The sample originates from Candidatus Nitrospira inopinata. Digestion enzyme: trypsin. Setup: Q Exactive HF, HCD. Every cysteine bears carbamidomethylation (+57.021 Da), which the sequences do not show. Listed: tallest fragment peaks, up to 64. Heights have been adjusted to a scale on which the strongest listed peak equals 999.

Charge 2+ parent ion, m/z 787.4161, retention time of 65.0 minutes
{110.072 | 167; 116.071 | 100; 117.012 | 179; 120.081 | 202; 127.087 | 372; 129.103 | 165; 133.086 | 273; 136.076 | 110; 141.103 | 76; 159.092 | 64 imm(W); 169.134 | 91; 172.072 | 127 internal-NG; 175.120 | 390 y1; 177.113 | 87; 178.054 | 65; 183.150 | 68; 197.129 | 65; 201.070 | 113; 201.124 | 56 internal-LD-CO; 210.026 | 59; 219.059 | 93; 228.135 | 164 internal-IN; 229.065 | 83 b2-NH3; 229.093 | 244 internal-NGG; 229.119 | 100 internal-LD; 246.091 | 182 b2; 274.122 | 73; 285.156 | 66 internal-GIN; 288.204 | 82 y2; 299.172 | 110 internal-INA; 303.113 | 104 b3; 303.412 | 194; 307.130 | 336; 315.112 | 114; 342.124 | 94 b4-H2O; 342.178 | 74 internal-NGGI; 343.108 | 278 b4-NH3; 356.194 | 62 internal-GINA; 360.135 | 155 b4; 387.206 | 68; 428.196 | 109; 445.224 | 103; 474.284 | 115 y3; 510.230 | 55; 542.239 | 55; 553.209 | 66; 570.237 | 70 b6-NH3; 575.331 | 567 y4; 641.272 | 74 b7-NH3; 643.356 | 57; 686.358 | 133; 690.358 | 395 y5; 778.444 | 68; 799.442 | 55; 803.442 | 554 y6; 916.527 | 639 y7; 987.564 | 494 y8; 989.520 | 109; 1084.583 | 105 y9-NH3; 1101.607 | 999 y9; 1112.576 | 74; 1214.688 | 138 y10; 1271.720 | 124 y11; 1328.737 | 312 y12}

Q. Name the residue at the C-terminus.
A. It is arginine (R).

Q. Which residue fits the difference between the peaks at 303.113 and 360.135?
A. The gap is 57.022, which matches glycine (G), residue mass 57.021.

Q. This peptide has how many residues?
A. It has 14 residues.

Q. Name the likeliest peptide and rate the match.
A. MNGGINALLDTWIR, 0.99